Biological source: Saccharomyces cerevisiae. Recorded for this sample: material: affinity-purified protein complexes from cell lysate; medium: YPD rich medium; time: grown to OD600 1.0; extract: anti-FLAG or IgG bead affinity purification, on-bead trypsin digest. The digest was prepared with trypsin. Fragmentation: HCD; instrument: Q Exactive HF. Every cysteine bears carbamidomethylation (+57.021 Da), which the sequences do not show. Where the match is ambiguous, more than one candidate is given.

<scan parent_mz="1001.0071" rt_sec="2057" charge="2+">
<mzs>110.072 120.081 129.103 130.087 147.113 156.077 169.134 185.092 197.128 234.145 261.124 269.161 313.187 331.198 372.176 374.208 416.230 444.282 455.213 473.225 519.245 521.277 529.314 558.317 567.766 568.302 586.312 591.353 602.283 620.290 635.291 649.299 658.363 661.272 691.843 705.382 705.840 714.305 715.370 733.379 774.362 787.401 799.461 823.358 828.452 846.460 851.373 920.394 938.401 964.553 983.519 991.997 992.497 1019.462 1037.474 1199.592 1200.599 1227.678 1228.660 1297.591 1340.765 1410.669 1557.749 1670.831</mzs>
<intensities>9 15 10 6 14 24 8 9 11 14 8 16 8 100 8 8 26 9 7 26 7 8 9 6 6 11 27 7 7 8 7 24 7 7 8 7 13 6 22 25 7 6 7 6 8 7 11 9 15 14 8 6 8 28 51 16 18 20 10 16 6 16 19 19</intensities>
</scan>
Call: PVLCEDHSVPYIFIPSK, 99%
PTMs: only the fixed ones | Mass error: -4.0 ppm | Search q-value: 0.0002 | Protein: H/ACA ribonucleoprotein complex subunit NHP2 (NHP2, P32495) | Position in protein: 91-107 | Organism: Saccharomyces cerevisiae | Specificity: one end was not made by the enzyme | Stretches of unproven order: P1-V2, L3-H7
Peak annotations: 147.11 is y1, 234.15 is y2, 331.20 is y3, 444.28 is y4, 591.35 is y5, 964.55 is y8, 197.13 is b2, 851.37 is b7, 938.40 is b8, 1037.47 is b9, 519.25 is b9 2+, 567.77 is b10 2+, 1297.59 is b11, 649.30 is b11 2+, 1410.67 is b12, 705.84 is b12 2+, 1557.75 is b13, 1670.83 is b14, 129.10 is y1-H2O, 130.09 is y1-NH3, 313.19 is y3-H2O, 920.39 is b8-H2O, 1019.46 is b9-H2O, 169.13 is a2, 992.00 is prec-H2O 2+, 992.50 is prec-NH3 2+, 185.09 is internal-PS, 261.12 is internal-PY, 374.21 is internal-PYI, 521.28 is internal-PYIF, 110.07 is Imm-H, 120.08 is Imm-F